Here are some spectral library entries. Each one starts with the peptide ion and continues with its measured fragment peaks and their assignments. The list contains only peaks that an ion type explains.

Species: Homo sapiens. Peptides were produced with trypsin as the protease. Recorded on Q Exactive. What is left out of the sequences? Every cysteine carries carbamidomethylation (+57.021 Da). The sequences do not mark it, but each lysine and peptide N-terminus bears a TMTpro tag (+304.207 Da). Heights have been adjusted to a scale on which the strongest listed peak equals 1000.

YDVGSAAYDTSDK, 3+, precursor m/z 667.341
279.095 ... 82 = internal YD; 350.134 ... 44 = internal AYD; 380.143 ... 64 = internal YDT;
451.318 ... 767 = y1; 468.276 ... 46 = b1; 566.344 ... 744 = y2;
583.302 ... 308 = b2; 635.367 ... 59 = y3-H2O; 653.377 ... 522 = y3;
682.371 ... 255 = b3; 739.391 ... 203 = b4; 754.423 ... 333 = y4;
808.413 ... 437 = b5-H2O; 826.422 ... 289 = b5; 851.440 ... 108 = y5-H2O;
869.450 ... 467 = y5; 879.454 ... 90 = b6-H2O; 897.462 ... 392 = b6;
968.499 ... 1000 = b7; 1032.513 ... 102 = y6
Match confidence: very high

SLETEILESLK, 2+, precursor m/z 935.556
392.243 ... 286 = b1; 451.321 ... 877 = y1; 477.333 ... 60 = a2;
505.331 ... 137 = b2; 564.405 ... 188 = y2; 634.372 ... 383 = b3;
651.435 ... 593 = y3; 717.412 ... 76 = b4-H2O; 735.420 ... 245 = b4;
780.477 ... 344 = y4; 864.464 ... 839 = b5; 893.562 ... 538 = y5;
977.544 ... 871 = b6; 1006.648 ... 382 = y6; 1090.628 ... 745 = b7;
1135.686 ... 213 = y7; 1219.672 ... 1000 = b8; 1236.731 ... 234 = y8;
1288.697 ... 186 = b9-H2O; 1306.700 ... 433 = b9
Match confidence: very high